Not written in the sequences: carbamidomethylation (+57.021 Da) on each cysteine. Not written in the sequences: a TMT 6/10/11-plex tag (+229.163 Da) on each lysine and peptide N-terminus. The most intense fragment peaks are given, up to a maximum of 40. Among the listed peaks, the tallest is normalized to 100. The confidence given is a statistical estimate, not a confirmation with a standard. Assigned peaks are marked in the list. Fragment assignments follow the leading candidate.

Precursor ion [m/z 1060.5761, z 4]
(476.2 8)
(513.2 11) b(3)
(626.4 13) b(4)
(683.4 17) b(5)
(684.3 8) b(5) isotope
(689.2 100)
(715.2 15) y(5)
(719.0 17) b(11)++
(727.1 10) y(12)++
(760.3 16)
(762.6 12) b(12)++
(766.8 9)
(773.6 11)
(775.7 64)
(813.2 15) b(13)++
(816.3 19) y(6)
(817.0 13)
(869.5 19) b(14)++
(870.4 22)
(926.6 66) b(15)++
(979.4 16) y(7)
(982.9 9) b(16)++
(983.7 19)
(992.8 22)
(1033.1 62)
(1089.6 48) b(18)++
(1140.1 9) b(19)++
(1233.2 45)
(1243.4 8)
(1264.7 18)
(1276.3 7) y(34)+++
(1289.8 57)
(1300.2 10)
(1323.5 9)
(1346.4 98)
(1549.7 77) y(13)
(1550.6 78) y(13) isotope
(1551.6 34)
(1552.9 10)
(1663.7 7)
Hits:
  IAVIGPNGAGKSTLINVLTGELLPTSGEVYTHENCR, 99%
Modified residues: only the fixed ones; Molecular formula: C180[13C]8H310N48[15N]2O58S; Matched intensity: 42%; Precursor neutral mass: 4238.275 Da; Residues whose order the peaks leave open: I1-A2, P6-K11, V17-L18, G20-L23, T25-V29, H32-R36

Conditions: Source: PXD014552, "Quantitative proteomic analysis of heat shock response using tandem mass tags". Sample origin: Saccharomyces cerevisiae. Sample conditions: run type: fraction series; method: TMT 2-plex, multinotch SPS-MS3, Orbitrap Fusion; fraction: super-fraction 9. The fragment scans are low resolution (about ±0.5 m/z).